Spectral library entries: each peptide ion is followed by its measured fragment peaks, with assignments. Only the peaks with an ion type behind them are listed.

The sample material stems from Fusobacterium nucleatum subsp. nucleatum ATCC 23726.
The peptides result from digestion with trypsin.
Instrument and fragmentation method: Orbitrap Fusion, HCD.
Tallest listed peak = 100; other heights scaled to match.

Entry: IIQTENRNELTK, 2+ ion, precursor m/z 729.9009
1345.7073 = 10 (y11), 1312.6870 = 9 (b11), 1284.6980 = 5 (a11), 1232.6240 = 66 (y10), 1215.6008 = 31 (y10-NH3)
1214.6099 = 17 (y10-H2O), 1211.6357 = 21 (b10), 1183.6436 = 7 (a10), 1104.5616 = 65 (y9), 1098.5542 = 44 (b9)
1087.5323 = 17 (y9-NH3), 1003.5175 = 21 (y8), 969.5150 = 5 (b8), 874.4747 = 21 (y7), 721.3920 = 9 (precursor-NH3++)
720.8950 = 5 (precursor-H2O++), 673.3582 = 27 (y11++), 664.3534 = 4 (y11-H2O++), 616.8148 = 26 (y10++), 608.3063 = 20 (y10-NH3++)
607.8105 = 19 (y10-H2O++), 552.7867 = 7 (y9++), 490.2891 = 5 (y4), 361.2452 = 9 (y3), 357.1775 = 6 (internal-NEL)
355.2338 = 13 (b3), 343.1974 = 6 (internal-IQT), 248.1609 = 49 (y2), 243.1350 = 6 (internal-EL), 242.1502 = 18 (internal-IQ)
230.1505 = 11 (y2-H2O), 230.1143 = 8 (internal-QT), 227.1757 = 23 (b2), 215.1398 = 7 (internal-LT), 212.1032 = 6 (internal-QT-H2O)
199.1808 = 100 (a2), 147.1129 = 50 (y1), 130.0864 = 26 (y1-NH3), 129.1024 = 40 (y1-H2O)
P(correct): 0.99